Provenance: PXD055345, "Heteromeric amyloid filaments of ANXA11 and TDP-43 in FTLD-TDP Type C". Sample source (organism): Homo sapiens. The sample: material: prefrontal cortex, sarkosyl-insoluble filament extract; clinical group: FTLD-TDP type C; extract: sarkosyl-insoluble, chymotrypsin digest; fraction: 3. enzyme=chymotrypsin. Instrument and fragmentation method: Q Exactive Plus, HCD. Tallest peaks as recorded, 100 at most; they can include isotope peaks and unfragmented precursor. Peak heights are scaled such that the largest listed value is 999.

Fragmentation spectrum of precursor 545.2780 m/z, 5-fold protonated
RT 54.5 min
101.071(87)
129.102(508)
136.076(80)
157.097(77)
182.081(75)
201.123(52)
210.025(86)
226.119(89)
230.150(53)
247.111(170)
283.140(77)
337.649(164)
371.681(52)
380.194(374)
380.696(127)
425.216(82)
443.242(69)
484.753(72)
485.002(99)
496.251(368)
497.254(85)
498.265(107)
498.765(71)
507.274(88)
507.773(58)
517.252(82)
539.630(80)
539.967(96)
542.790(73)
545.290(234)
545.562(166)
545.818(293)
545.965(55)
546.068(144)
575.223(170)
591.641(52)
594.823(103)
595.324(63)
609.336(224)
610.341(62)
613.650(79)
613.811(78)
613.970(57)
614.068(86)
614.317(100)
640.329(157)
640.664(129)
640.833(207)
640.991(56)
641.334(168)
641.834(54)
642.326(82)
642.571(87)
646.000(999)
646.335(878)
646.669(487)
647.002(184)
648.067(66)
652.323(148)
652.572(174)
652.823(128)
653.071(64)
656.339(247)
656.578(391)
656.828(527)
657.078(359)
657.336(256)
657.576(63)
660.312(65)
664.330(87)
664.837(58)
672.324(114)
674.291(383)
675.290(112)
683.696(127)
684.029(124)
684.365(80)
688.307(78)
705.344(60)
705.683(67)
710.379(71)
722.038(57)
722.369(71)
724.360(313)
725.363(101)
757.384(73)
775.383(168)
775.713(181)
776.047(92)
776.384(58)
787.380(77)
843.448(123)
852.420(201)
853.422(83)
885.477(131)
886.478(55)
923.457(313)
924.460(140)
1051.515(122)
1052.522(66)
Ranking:
1. VGNKC(cam)DLPSRTVDTKQAQDLARSY (high, 99%)
Modifications: carbamidomethylation on C5 | Elemental formula: C113H188N36O40S | Monoisotopic mass: 2721.3504 Da | Error: +1.2 ppm | Intensity explained: 54% | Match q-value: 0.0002 | From protein: GTPase KRas (KRAS, P01116) | Residues: 114-137 | Neutral mass: 2721.354 Da | Stretches of unproven order: V1-G2, N3-K4, S9-D13, T14-K15, R22-S23
Peak identities: 182.081 is y1; 425.216 is y3; 496.251 is y4; 609.336 is y5; 724.360 is y6; 852.420 is y7; 923.457 is y8; 1051.515 is y9; 640.833 is y11^2+; 613.650 is y16^3+; 646.000 is y17^3+; 683.696 is y18^3+; 722.038 is y19^3+; 775.383 is y20^3+; 157.097 is b2; 674.291 is b6; 337.649 is b6^2+; 787.380 is b7; 705.344 is b19^3+; 517.252 is y9-18^2+; 129.102 is a2; 201.123 is int. TV; 230.150 is int. TK; 656.339 is int. PSRTVD; 101.071 is Imm-Q; 136.076 is Imm-Y; 497.254 is y4 isotope; 610.341 is y5 isotope; 641.334 is y11^2+ isotope; 641.834 is y11^2+ 2nd isotope; 646.335 is y17^3+ isotope; 646.669 is y17^3+ 2nd isotope; 647.002 is y17^3+ 3rd isotope; 675.290 is b6 isotope; 684.029 is y18^3+ isotope; 684.365 is y18^3+ 2nd isotope; 705.683 is b19^3+ isotope; 722.369 is y19^3+ isotope; 725.363 is y6 isotope; 775.713 is y20^3+ isotope; 776.047 is y20^3+ 2nd isotope; 776.384 is y20^3+ 3rd isotope; 853.422 is y7 isotope; 924.460 is y8 isotope; 1052.522 is y9 isotope